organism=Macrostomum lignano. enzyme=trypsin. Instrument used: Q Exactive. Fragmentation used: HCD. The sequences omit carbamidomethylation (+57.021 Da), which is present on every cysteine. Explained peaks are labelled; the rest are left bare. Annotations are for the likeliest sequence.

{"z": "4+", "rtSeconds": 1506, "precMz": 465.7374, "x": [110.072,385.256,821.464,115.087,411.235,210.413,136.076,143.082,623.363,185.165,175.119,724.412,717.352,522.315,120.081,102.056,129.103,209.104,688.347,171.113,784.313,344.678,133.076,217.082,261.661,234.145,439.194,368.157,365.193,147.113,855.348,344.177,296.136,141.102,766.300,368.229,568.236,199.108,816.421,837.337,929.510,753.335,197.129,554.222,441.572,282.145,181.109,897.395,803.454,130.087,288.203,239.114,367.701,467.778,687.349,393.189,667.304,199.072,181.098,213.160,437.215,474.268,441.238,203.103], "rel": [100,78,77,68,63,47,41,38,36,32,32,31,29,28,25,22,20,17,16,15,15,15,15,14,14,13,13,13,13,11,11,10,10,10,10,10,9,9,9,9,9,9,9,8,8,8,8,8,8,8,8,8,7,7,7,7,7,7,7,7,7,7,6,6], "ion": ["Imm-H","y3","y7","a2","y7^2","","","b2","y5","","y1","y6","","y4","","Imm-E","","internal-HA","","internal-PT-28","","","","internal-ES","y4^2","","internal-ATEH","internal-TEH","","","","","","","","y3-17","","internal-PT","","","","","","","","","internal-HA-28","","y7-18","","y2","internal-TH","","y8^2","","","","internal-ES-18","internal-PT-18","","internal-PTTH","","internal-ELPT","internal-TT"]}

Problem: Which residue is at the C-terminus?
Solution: R = arginine.

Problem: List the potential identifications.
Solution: AATEHAESELPTTHPIR - 99%